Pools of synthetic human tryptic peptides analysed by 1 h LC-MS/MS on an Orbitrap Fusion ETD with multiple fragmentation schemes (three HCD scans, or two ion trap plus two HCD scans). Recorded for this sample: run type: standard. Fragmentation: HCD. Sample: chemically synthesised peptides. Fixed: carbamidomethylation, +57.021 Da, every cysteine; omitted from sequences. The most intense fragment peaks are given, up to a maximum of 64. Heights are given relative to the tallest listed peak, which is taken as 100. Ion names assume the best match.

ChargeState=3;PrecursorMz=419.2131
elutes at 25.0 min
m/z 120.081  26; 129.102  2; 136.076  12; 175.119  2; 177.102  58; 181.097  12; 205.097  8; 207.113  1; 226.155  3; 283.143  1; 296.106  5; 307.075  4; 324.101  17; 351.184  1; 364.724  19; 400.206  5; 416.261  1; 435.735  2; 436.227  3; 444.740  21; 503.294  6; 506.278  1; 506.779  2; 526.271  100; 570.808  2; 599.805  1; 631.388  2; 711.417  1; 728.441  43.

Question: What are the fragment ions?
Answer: 175.119 = y_1 | 416.261 = y_3 | 503.294 = y_4 | 631.388 = y_5 | 728.441 = y_6 | 364.724 = y_6++ | 444.740 = y_7++ | 526.271 = y_8++ | 351.184 = y_8+++ | 599.805 = y_9++ | 400.206 = y_9+++ | 205.097 = b_2 | 711.417 = y_6-NH3 | 435.735 = y_7-H2O++ | 436.227 = y_7-NH3++ | 177.102 = a_2 | 226.155 = internal-PK | 296.106 = internal-YC-CO | 324.101 = internal-YC | 120.081 = immonium F | 136.076 = immonium Y

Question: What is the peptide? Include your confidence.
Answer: GFYCPKSLQR, 0.99